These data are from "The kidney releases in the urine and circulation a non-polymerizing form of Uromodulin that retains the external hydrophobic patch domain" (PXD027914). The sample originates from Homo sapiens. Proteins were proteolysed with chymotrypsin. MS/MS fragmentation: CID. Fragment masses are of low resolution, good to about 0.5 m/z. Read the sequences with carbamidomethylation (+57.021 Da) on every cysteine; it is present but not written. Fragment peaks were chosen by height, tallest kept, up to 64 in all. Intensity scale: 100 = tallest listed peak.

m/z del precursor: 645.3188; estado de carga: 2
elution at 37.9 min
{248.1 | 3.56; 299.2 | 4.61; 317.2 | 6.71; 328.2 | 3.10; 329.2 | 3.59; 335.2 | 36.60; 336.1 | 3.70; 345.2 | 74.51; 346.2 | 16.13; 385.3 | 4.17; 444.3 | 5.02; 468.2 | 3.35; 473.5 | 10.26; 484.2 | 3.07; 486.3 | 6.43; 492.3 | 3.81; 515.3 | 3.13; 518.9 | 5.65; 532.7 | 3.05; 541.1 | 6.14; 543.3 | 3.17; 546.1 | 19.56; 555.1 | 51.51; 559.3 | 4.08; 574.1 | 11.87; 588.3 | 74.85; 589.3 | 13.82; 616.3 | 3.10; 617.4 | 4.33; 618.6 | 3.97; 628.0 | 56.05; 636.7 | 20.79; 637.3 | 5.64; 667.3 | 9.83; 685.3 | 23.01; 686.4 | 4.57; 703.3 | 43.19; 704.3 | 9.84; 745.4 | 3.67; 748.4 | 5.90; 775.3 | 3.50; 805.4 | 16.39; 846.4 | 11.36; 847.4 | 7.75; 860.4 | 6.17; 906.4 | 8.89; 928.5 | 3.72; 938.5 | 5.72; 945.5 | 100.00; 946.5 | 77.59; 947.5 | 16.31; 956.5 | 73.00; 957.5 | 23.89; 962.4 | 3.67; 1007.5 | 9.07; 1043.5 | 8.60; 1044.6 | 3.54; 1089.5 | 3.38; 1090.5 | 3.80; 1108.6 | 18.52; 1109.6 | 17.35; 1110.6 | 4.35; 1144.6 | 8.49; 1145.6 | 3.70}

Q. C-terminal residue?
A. Y, that is, tyrosine.

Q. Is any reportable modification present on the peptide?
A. No, none.

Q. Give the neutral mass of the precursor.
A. Mass (neutral) 1288.623 Da, computed as (m/z − 1.00728) × 2.

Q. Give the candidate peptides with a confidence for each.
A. SLKTEDTAVYY
Probability correct: 99%
Also possible: none in contention

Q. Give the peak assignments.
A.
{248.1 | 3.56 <none>; 299.2 | 4.61 <none>; 317.2 | 6.71 <none>; 328.2 | 3.10 <none>; 329.2 | 3.59 <b3>; 335.2 | 36.60 <none>; 336.1 | 3.70 <none>; 345.2 | 74.51 <y2>; 346.2 | 16.13 <none>; 385.3 | 4.17 <none>; 444.3 | 5.02 <y3>; 468.2 | 3.35 <none>; 473.5 | 10.26 <b9++>; 484.2 | 3.07 <none>; 486.3 | 6.43 <none>; 492.3 | 3.81 <none>; 515.3 | 3.13 <y4>; 518.9 | 5.65 <none>; 532.7 | 3.05 <none>; 541.1 | 6.14 <none>; 543.3 | 3.17 <none>; 546.1 | 19.56 <none>; 555.1 | 51.51 <b10++>; 559.3 | 4.08 <b5>; 574.1 | 11.87 <none>; 588.3 | 74.85 <none>; 589.3 | 13.82 <none>; 616.3 | 3.10 <y5>; 617.4 | 4.33 <none>; 618.6 | 3.97 <none>; 628.0 | 56.05 <none>; 636.7 | 20.79 <none>; 637.3 | 5.64 <none>; 667.3 | 9.83 <none>; 685.3 | 23.01 <none>; 686.4 | 4.57 <none>; 703.3 | 43.19 <none>; 704.3 | 9.84 <none>; 745.4 | 3.67 <none>; 748.4 | 5.90 <none>; 775.3 | 3.50 <b7>; 805.4 | 16.39 <none>; 846.4 | 11.36 <b8>; 847.4 | 7.75 <b8 isotope>; 860.4 | 6.17 <y7>; 906.4 | 8.89 <none>; 928.5 | 3.72 <b9-NH3>; 938.5 | 5.72 <none>; 945.5 | 100.00 <b9>; 946.5 | 77.59 <b9 isotope>; 947.5 | 16.31 <none>; 956.5 | 73.00 <none>; 957.5 | 23.89 <none>; 962.4 | 3.67 <none>; 1007.5 | 9.07 <none>; 1043.5 | 8.60 <none>; 1044.6 | 3.54 <none>; 1089.5 | 3.38 <y9>; 1090.5 | 3.80 <b10-H2O>; 1108.6 | 18.52 <b10>; 1109.6 | 17.35 <none>; 1110.6 | 4.35 <none>; 1144.6 | 8.49 <none>; 1145.6 | 3.70 <none>}

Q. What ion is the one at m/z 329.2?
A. Peak m/z 329.2 -> b3: the first 3 residues (SLK), charge 1+.